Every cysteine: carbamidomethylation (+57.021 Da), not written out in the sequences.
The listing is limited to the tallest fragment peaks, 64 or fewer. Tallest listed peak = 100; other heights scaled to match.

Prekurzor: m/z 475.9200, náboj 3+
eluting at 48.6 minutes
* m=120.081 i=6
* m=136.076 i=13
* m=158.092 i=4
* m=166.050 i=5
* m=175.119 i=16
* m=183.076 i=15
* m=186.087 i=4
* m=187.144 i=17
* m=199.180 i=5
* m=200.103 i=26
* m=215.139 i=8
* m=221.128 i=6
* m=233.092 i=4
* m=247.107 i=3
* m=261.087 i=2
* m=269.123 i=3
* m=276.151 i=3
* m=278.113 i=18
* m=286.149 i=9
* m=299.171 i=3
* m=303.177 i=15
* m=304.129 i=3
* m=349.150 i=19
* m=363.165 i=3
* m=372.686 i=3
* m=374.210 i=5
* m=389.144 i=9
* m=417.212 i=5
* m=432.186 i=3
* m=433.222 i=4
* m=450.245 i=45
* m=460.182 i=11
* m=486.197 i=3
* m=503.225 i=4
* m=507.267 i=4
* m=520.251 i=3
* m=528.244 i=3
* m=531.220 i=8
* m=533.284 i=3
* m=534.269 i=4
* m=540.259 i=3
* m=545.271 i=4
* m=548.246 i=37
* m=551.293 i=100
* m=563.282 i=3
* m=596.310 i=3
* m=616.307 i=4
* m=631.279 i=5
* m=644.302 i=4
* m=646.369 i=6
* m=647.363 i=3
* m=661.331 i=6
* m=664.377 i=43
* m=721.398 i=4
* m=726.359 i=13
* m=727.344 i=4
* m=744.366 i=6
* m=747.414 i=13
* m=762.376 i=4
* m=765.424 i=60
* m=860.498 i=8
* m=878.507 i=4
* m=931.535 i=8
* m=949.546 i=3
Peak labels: y1 +R at 175.119, y2 +Q at 303.177, y3 +F at 450.245, y4 +T at 551.293, y4^2 at 276.151, y5 +L at 664.377, y6 +T at 765.424, y7 +L at 878.507, y8 +A at 949.546, b2 +AQ at 200.103, b3 +Y at 363.165, b5 +NA at 548.246, b6 +L at 661.331, b7 +T at 762.376, y1-NH3 at 158.092, y2-NH3 at 286.149, y3-NH3 at 433.222, y4-H2O at 533.284, y4-NH3 at 534.269, y5-H2O at 646.369, y6-H2O at 747.414, y6-H2O^2 at 374.210, y7-H2O at 860.498, y8-H2O at 931.535, b2-NH3 at 183.076, b4-NH3 at 460.182, b5-NH3 at 531.220, b6-NH3 at 644.302, b7-H2O at 744.366, a5 at 520.251, int NA at 186.087, int LT-CO at 187.144, int LT at 215.139, int YN at 278.113, int NAL at 299.171, int YNA at 349.150, Imm-F at 120.081, Imm-Y at 136.076
Putative IDs: {"AQYNALTLTFQR": "secure"}
Precursor error: -2.1 ppm; Matched intensity: 84%; Protein match: Syntaxin-11 (STX11, O75558); Location: 130-141; Observed mass: 1424.738 Da; Residues whose order the peaks leave open: A1-Q2

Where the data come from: Derived from Homo sapiens. Digestion protease: trypsin. The data were collected using HCD fragmentation.